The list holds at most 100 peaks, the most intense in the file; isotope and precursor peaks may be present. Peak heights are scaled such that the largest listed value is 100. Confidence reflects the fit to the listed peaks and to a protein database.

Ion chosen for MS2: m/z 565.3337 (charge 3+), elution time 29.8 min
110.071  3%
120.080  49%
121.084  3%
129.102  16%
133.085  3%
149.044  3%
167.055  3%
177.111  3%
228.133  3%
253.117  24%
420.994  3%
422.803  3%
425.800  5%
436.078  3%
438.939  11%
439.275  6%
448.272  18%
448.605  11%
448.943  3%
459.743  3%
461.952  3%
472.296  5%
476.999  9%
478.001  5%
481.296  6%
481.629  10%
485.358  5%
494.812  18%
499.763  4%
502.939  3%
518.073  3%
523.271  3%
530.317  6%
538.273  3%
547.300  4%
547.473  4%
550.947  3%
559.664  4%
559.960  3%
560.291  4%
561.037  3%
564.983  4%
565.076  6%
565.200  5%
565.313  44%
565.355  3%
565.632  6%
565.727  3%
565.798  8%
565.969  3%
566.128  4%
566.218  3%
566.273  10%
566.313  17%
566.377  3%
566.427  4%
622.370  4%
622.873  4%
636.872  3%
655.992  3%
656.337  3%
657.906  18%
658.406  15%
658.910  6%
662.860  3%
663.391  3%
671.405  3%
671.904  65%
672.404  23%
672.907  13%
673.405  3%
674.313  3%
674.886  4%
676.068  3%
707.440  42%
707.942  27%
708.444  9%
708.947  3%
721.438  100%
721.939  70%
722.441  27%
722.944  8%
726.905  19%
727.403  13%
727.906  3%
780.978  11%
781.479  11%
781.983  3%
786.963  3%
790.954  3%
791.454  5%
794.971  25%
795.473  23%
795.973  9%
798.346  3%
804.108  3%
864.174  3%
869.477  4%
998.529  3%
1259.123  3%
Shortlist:
- LKKFRQARSQVVFS [almost certain]
Formula: C77H128N24O19
Theoretical neutral mass: 1692.9788 Da
Precursor error: +0.3 ppm
Explained intensity: 50%
Bond coverage: 7 of 13
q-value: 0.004
Organism: Homo sapiens
Residues whose order the peaks leave open: F4-Q10
Marked peaks: 721.44 b12++, 721.94 b12++ M+1, 671.90 b11++, 120.08 immonium F, 722.44 b12++ M+2, 794.97 b13++, 253.12 y2, 672.40 b11++ M+1, 795.47 b13++ M+1, 726.91 y12++, 672.91 b11++ M+2, 727.40 y12++ M+1, 795.97 b13++ M+2, 722.94 b12++ M+3, 791.45 y13++ M+1, 622.87 b10++ M+1, 622.37 b10++, 662.86 y11++, 673.41 b11++ M+3, 727.91 y12++ M+2, 121.08 immonium F M+1, 663.39 b11-NH3++, 228.13 internal-QV, 790.95 y13++

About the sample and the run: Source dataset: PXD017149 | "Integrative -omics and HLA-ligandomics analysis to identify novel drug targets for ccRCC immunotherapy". Sample species: Homo sapiens. Sample conditions: material: tumor tissue; clinical group: clear cell renal cell carcinoma; extract: HLA class II peptides (Tü39 and L243 immunoprecipitation). Undigested sample; no protease applied. Measured on LTQ Orbitrap (HCD).